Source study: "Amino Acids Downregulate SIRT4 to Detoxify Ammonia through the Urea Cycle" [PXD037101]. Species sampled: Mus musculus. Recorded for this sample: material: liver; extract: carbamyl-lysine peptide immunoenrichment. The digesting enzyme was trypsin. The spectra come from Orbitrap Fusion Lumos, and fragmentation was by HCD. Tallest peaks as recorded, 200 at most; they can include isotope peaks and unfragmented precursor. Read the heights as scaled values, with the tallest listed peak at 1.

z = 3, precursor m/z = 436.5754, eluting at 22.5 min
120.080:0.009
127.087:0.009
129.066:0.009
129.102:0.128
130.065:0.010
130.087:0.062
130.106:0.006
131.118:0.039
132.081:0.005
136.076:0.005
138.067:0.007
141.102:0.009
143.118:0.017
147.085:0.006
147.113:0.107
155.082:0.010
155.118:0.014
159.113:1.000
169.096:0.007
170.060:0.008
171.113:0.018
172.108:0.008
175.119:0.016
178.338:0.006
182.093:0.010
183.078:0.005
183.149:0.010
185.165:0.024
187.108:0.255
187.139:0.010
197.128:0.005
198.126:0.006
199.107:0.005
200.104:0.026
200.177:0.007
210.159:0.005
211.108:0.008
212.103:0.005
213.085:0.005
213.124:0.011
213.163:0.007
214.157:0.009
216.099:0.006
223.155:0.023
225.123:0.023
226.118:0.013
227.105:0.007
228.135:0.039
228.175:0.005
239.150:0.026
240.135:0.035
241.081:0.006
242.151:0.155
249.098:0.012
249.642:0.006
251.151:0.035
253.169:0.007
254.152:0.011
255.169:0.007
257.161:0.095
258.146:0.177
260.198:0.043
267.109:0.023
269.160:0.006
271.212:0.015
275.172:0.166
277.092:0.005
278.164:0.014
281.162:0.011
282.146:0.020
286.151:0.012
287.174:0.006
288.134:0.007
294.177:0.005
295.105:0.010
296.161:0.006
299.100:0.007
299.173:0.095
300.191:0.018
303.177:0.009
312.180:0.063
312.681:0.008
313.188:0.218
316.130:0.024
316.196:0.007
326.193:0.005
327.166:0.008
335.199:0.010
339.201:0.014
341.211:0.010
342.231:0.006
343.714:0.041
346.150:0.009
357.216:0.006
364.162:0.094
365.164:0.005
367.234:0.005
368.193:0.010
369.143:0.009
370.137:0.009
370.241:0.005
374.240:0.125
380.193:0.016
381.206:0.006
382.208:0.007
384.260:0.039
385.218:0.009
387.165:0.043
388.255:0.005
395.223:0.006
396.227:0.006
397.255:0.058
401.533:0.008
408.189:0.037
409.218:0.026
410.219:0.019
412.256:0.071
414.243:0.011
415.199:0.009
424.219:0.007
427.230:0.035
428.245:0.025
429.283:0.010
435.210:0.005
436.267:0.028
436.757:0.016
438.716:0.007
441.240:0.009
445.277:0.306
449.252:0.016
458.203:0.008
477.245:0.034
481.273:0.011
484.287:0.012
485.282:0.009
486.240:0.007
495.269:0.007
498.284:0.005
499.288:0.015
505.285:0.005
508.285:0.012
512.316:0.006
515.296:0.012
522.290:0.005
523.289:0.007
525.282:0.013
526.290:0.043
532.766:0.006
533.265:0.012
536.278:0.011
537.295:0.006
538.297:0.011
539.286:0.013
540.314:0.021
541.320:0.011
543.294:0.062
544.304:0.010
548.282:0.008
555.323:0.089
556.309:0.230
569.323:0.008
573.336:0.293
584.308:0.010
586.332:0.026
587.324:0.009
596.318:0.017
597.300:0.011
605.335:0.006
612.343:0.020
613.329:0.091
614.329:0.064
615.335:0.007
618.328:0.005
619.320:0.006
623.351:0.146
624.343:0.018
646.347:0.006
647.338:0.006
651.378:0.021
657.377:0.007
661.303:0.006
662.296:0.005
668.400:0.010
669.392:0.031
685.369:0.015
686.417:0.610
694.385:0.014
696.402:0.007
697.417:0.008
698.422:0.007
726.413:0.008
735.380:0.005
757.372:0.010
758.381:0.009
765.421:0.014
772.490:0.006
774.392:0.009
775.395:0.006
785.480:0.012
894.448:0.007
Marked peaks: 147.113: y1 +K; 260.198: y2 +I; 397.255: y3 +H; 526.290: y4 +E; 623.351: y5 +P; 312.180: y5++; 694.385: y6 +A; 765.421: y7 +A; 414.243: b3 +KVW; 543.294: b4 +E; 685.369: b6 +AA; 129.102: y1-H2O; 130.087: y1-NH3; 508.285: y4-H2O; 605.335: y5-H2O; 303.177: y5-H2O++; 210.159: b2-H2O; 525.282: b4-H2O; 596.318: b5-H2O; 597.300: b5-NH3; 894.448: b8-NH3; 200.177: a2; 515.296: a4; 130.106: y1-H2O iso1; 312.681: y5++ iso1
Top candidate: KVWEAAPEHIK
Certainty: 90%
Modifications: none
Molecular formula: C61H94N16O16
Mass error: +0.8 ppm
Matched intensity: 13%
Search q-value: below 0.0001
Protein's organism: Mus musculus
Precursor neutral mass: 1306.704 Da
Residues whose order the peaks leave open: K1-W3